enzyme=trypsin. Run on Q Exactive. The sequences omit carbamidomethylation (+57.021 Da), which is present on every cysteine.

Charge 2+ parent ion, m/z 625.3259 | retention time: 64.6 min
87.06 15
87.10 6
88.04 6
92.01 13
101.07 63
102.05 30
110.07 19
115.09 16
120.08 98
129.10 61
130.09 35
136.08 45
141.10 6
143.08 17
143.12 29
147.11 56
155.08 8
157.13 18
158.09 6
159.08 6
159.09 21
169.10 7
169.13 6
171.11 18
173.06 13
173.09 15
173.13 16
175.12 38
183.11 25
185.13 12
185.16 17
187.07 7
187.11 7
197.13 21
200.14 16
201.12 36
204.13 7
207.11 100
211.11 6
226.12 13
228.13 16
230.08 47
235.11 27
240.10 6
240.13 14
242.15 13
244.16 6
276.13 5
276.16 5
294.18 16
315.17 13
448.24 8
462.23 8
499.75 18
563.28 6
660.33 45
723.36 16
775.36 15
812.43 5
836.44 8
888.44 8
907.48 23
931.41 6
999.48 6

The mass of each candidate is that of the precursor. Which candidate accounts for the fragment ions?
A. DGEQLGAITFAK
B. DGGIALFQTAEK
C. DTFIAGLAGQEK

Answer B: DGGIALFQTAEK. Matched ions (b and y): 2 for A, 8 for B and 2 for C.

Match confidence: very high
Ions assigned: 88.04: a(1), 101.07: Imm-Q, 102.05: Imm-E, 120.08: Imm-F, 129.10: y(1)-18, 130.09: y(1)-17, 147.11: y(1), 173.06: b(2), 228.13: int. GGI, 230.08: b(3), 242.15: int. GIA, 276.16: y(2), 448.24: y(4), 723.36: y(6), 836.44: y(7), 907.48: y(8)